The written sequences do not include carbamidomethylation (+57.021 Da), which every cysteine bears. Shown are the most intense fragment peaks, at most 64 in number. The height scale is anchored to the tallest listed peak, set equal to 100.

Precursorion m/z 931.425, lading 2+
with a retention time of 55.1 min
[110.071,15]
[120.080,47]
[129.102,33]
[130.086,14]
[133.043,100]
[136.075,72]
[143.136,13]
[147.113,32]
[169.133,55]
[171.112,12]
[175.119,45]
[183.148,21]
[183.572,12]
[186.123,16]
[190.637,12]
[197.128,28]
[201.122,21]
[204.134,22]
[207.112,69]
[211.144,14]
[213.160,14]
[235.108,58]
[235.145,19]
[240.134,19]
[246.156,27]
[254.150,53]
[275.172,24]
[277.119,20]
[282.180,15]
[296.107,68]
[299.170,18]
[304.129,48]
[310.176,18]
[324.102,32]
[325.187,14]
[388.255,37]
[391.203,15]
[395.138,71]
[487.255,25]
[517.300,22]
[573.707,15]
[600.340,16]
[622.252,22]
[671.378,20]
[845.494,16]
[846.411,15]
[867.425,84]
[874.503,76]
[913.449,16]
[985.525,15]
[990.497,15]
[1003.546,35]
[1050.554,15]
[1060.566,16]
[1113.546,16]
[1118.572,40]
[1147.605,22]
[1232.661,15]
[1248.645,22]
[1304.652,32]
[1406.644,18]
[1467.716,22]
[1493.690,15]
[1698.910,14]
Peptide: SFCYWDEPLFELAGK
Reliability: 0.99
Other contenders: n/a
Modifications: only the fixed ones | Formula: C88H120N18O25S | Calculated mass: 1860.8393 Da | Explained intensity: 47% | Cleavages seen: 11 of 14 | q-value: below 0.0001 | Residues the ladder does not order: S1-F2, P8-F10
Peak annotations: 120.080 = imm F, 129.102 = y1-H2O, 130.086 = y1-NH3, 133.043 = imm C(cam), 136.075 = imm Y, 147.113 = y1, 186.123 = y2-H2O, 204.134 = y2, 207.112 = a2, 235.108 = b2, 275.172 = y3, 388.255 = y4, 395.138 = b3, 487.255 = int EPLF, 517.300 = y5, 600.340 = int PLFEL, 671.378 = int PLFELA, 874.503 = y8, 1003.546 = y9, 1118.572 = y10, 1304.652 = y11, 1467.716 = y12

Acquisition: The sample under study is from Prevotella intermedia ATCC 25611 = DSM 20706. Recorded for this sample: strain: ATCC 25611; medium: brain-heart infusion and tryptic soy broth with hemin, vitamin K and cysteine; time: 24 h growth. Enzyme used for proteolysis: trypsin. Instrument: Orbitrap Fusion Lumos.